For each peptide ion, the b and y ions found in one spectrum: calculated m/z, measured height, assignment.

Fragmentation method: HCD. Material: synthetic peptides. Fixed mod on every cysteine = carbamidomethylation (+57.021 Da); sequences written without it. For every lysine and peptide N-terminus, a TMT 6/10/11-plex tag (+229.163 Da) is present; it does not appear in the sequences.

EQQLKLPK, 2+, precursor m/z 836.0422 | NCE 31
359.213	15	b1
376.276	10	y1
472.339	10	y4^2+
473.328	100	y2
487.271	10	b2
528.881	4	y5^2+
543.340	10	b5^2+
586.413	22	y3
592.910	5	y6^2+
599.882	27	b6^2+
615.330	13	b3
648.408	5	b7^2+
656.939	27	y7^2+
728.414	14	b4
943.670	16	y4
1056.755	10	y5
1085.672	42	b5
1184.813	6	y6
1198.756	78	b6
1295.809	3	b7

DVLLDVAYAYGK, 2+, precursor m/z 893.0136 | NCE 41
345.197	100	b1
376.276	19	y1
433.297	32	y2
444.266	65	b2
557.350	52	b3
596.361	25	y3
667.398	19	y4
670.434	17	b4
785.461	83	b5
830.461	12	y5
884.529	19	b6
901.498	10	y6
955.566	18	b7
1000.567	6	y7
1115.593	4	y8
1118.630	4	b8
1189.667	2	b9
1228.677	2	y9

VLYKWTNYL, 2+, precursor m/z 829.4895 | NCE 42
295.165	5	y2
329.239	100	b1
442.323	73	b2
481.826	36	b4^2+
574.865	18	b5^2+
605.386	43	b3
625.389	11	b6^2+
682.411	22	b7^2+
763.942	2	b8^2+
1053.593	7	y6
1216.656	4	y7
1329.740	7	y8

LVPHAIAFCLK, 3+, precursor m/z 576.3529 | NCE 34
338.721	89	b4^2+
343.254	2	b1
374.239	100	b5^2+
376.276	17	y1
398.733	2	y4^2+
430.781	26	b6^2+
442.323	17	b2
466.300	28	b7^2+
489.360	13	y2
539.375	5	b3
539.834	2	b8^2+
619.849	1	b9^2+
649.390	14	y3
676.434	3	b4
747.471	2	b5
796.459	14	y4
867.496	14	y5
980.580	4	y6
1051.617	2	y7

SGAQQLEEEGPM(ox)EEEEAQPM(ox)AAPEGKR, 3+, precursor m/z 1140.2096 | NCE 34
175.119	13	y1
295.203	24	y3^2+
317.202	10	b1
374.224	7	b2
408.250	23	y5^2+
443.769	12	y6^2+
445.261	18	b3
479.288	11	y7^2+
573.319	33	b4
589.398	22	y3
601.332	35	y9^2+
665.361	4	y10^2+
700.880	5	y11^2+
701.378	57	b5
718.441	3	y4
765.401	3	y12^2+
814.462	49	b6
815.494	61	y5
829.922	3	y13^2+
886.531	23	y6
943.505	61	b7
957.568	14	y7
1072.547	54	b8
1081.009	2	y17^2+
1104.603	2	y8
1109.520	2	y18^2+
1201.590	100	b9
1258.611	57	b10
1329.715	4	y10
1355.664	3	b11
1400.752	4	y11
1502.699	4	b12
1631.742	3	b13
1760.785	2	b14

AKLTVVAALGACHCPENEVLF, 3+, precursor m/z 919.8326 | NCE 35
166.086	13	y1
279.170	23	y2
301.207	2	b1
329.736	5	b2^2+
386.278	7	b3^2+
436.802	35	b4^2+
486.336	52	b5^2+
535.871	60	b6^2+
571.389	80	b7^2+
606.908	100	b8^2+
658.465	6	b2
663.450	38	b9^2+
691.960	50	b10^2+
727.479	30	b11^2+
771.549	5	b3
807.494	25	b12^2+
872.597	8	b4
876.024	20	b13^2+
956.039	34	b14^2+
971.665	12	b5
1069.087	7	b16^2+
1070.734	15	b6
1126.108	14	b17^2+
1141.771	16	b7
1190.630	32	b18^2+
1212.808	20	b8
1240.164	4	b19^2+
1325.892	12	b9
1382.914	8	b10
1453.951	10	b11
1613.981	6	b12